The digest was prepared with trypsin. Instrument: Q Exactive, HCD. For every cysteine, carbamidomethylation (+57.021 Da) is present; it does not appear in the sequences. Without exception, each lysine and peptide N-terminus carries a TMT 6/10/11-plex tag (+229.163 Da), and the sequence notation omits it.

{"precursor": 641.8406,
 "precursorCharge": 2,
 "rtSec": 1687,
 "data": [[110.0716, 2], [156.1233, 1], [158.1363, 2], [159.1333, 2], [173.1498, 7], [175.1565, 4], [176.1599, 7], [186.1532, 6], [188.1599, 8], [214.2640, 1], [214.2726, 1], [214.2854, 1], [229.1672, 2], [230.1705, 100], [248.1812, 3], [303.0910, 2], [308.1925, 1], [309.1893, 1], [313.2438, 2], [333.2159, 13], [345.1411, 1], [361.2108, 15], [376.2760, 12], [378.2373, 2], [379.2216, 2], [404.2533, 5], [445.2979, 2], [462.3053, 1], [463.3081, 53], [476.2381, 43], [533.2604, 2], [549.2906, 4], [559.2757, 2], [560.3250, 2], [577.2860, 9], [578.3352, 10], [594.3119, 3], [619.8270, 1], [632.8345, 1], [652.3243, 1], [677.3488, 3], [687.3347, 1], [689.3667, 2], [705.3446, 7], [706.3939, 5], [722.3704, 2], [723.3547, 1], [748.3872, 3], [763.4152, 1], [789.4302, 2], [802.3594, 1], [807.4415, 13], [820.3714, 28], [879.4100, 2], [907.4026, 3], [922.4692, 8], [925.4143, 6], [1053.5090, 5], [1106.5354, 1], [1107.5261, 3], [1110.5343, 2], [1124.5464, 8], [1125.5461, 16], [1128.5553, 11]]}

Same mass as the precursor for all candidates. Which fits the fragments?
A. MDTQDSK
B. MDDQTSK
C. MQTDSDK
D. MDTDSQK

A. Per candidate, the matched b and y ions number 12 for A, 8 for B, 6 for C and 8 for D.

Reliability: 99%
Assignments: 376.2760: y1 | 463.3081: y2 | 578.3352: y3 | 706.3939: y4 | 807.4415: y5 | 922.4692: y6 | 361.2108: b1 | 476.2381: b2 | 577.2860: b3 | 705.3446: b4 | 820.3714: b5 | 907.4026: b6 | 445.2979: y2-H2O | 560.3250: y3-H2O | 689.3667: y4-NH3 | 789.4302: y5-H2O | 559.2757: b3-H2O | 687.3347: b4-H2O | 802.3594: b5-H2O | 333.2159: a1 | 549.2906: a3 | 677.3488: a4 | 879.4100: a6 | 632.8345: precursor-H2O^2 | 345.1411: internal-DTQ | 230.1705: tag ion